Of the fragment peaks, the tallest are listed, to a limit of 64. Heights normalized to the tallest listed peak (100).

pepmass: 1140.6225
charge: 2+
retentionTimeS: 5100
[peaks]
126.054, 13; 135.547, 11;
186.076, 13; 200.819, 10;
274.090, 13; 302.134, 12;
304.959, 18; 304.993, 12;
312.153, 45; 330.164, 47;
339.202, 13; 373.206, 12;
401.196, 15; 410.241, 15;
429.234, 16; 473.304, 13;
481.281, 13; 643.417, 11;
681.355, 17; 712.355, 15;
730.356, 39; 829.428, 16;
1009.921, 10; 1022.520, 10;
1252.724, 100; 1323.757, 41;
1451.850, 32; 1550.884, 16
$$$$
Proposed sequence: N(deam)TLVTEAVQAPQLAAEAVNVIK, strong
Modified residues: deamidation on N1
Formula: C100H170N26O34
Precursor error: -3.0 ppm
Matched intensity: 67%
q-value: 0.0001
Source protein: H/ACA ribonucleoprotein complex subunit DKC1 (Dkc1, Q9ESX5)
Species: Mus musculus
Observed mass: 2279.230 Da
Ion assignments:
| m/z | ion |
|---|---|
| 473.304 | y(4) |
| 643.417 | y(6) |
| 1252.724 | y(12) |
| 1323.757 | y(13) |
| 1550.884 | y(15) |
| 330.164 | b(3) |
| 429.234 | b(4) |
| 730.356 | b(7) |
| 829.428 | b(8) |
| 312.153 | b(3)-H2O |
| 712.355 | b(7)-H2O |
| 302.134 | internal TEA |
| 339.202 | internal PQL |
| 410.241 | internal APQL |

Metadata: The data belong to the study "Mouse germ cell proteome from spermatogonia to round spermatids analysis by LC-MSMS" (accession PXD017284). Species of origin: Mus musculus. The sample: material: male germ cells; fraction: fraction 3. Proteolysis: trypsin. Instrument: Q Exactive HF; fragmentation: HCD.